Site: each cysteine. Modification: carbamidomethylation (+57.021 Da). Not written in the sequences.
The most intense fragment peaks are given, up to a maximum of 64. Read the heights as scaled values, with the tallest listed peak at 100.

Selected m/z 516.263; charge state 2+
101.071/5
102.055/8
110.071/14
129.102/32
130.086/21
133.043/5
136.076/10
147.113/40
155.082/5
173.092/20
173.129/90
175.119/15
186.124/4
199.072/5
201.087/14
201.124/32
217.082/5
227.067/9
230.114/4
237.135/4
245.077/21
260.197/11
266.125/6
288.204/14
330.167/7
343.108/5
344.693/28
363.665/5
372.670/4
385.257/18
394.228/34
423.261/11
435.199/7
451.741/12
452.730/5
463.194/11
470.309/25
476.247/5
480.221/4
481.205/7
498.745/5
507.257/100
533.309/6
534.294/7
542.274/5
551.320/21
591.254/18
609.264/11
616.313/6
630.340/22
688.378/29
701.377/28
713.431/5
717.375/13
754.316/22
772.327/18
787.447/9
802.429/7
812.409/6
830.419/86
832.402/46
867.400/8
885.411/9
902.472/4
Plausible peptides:
1. EDVHQYLK, near certain, 99%
Mods: none | Chemical formula: C46H70N12O15 | Backbone bonds with an ion: 7 of 7 | Measured neutral mass: 1030.511 Da | Residues whose order the peaks leave open: none
Peak annotations: 147.113 [y1+]; 260.197 [y2+]; 423.261 [y3+]; 551.320 [y4+]; 688.378 [y5+]; 344.693 [y5++]; 787.447 [y6+]; 394.228 [y6++]; 902.472 [y7+]; 451.741 [y7++]; 245.077 [b2+]; 481.205 [b4+]; 609.264 [b5+]; 772.327 [b6+]; 885.411 [b7+]; 129.102 [y1-H2O+]; 130.086 [y1-NH3+]; 533.309 [y4-H2O+]; 534.294 [y4-NH3+]; 227.067 [b2-H2O+]; 463.194 [b4-H2O+]; 591.254 [b5-H2O+]; 754.316 [b6-H2O+]; 867.400 [b7-H2O+]; 102.055 [a1+]; 217.082 [a2+]; 507.257 [parent-H2O++]; 237.135 [int VH]; 266.125 [int HQ]; 480.221 [int DVHQ]; 542.274 [int HQYL]; 101.071 [Imm-Q]; 110.071 [Imm-H]; 136.076 [Imm-Y]
Looks chimeric with: TVEACPVVR [z=2] - 175.119 [y1+]; 201.124 [b2+]; 330.167 [b3+]; 470.309 [y4+]; 630.340 [y5+]; 701.377 [y6+]; 830.419 [y7+]

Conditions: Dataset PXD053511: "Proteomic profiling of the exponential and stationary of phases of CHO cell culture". This one is from Cricetulus griseus. Recorded for this sample: strain: CHO-K1GS (non-antibody producing); material: cell pellet; medium: CD FortiCHO with 4 mM L-glutamine; treatment: cycloheximide before harvest; dose: 100 µg/ml for 5 min; time: 96 h (exponential phase). Enzymatic digestion was performed using trypsin. Fragmentation by HCD; spectra measured on Orbitrap Eclipse.